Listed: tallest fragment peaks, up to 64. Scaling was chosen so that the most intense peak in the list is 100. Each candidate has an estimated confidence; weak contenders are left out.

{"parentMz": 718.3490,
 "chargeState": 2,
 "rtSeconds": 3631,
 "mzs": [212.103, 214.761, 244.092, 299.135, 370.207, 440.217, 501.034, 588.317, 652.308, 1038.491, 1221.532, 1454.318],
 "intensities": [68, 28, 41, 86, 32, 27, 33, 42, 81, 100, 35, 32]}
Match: PNSVSGLEPNM[+15.9949]FK - favoured
Observed mass: 1434.683 Da
Assigned peaks: 1038.491 y(9)+; 299.135 b(3)+; 652.308 y(5)+; 212.103 b(2)+; 588.317 y(5)-CH4SO+

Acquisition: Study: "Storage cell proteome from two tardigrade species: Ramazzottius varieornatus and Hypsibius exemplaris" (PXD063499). Species listed for the study: Ramazzottius varieornatus and Hypsibius exemplaris. The sample: material: storage cells; treatment: starved 48 h. Proteins were subjected to digestion with trypsin. The mass spectrometer used was Orbitrap Exploris 480, with HCD as the fragmentation method.